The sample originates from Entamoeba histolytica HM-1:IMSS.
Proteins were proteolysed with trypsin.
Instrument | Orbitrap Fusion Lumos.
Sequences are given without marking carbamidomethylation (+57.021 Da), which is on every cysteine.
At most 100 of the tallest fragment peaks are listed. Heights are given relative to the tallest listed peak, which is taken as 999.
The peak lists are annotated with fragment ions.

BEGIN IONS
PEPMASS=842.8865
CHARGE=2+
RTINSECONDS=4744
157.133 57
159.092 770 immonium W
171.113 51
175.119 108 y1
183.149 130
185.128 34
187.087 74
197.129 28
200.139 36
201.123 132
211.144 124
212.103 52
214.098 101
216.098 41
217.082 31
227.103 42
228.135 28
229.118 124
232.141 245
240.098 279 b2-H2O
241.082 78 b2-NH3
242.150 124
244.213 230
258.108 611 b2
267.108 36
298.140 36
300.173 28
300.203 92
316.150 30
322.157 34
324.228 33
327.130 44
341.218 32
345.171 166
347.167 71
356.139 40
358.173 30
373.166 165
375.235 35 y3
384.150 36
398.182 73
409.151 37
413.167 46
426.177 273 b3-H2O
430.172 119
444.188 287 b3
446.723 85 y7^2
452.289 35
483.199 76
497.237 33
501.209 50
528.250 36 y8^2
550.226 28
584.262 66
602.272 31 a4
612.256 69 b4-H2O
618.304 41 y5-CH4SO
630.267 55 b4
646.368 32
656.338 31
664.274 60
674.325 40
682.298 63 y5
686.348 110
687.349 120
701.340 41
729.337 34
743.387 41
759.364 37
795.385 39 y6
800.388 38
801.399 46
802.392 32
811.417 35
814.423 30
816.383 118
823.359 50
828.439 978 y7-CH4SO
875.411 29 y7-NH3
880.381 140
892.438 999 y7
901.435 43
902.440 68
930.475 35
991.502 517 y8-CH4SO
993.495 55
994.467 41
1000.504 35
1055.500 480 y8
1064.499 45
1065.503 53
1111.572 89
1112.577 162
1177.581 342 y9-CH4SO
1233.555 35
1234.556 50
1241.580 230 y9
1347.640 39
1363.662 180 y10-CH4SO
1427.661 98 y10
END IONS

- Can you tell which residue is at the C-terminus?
  R (arginine).

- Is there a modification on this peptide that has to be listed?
  Yes - oxidation on M9.

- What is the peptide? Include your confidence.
  EQWWYPLCM[Oxidation]SLR
ID confidence: firm